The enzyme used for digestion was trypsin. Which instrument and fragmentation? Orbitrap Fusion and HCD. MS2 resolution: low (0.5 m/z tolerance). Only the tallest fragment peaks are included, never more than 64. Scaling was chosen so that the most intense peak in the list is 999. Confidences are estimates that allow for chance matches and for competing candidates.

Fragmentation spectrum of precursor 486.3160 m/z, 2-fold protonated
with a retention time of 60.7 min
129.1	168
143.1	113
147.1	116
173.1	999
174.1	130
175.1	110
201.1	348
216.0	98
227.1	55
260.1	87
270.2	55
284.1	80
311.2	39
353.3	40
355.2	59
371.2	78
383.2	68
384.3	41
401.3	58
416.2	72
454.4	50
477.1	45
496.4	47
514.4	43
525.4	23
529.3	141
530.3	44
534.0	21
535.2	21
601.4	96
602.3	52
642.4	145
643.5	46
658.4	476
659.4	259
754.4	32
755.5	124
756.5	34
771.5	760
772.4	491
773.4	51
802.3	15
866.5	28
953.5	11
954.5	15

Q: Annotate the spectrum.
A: a2 at 173.1, y7 at 771.5, y7 isotope at 772.4, y6 at 658.4, b2 at 201.1, y6 isotope at 659.4, y1 at 175.1, y5 at 601.4, b4 at 371.2, y3-H2O at 383.2, y3 at 401.3, y2-H2O at 270.2, y4-H2O at 496.4, y4 at 514.4, b4-H2O at 353.3, y7-NH3 at 754.4

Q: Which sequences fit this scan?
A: TVIGSILLR
ID confidence: 99%

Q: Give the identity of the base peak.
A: The peak at m/z 173.1 is the ion a2, which here means the first 2 residues (TV), charge 1+, minus CO.

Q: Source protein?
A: AP-3 complex subunit beta (ap3b1.L, Q52KY5), residues 1082 to 1090; number of other genes with the same peptide: 3.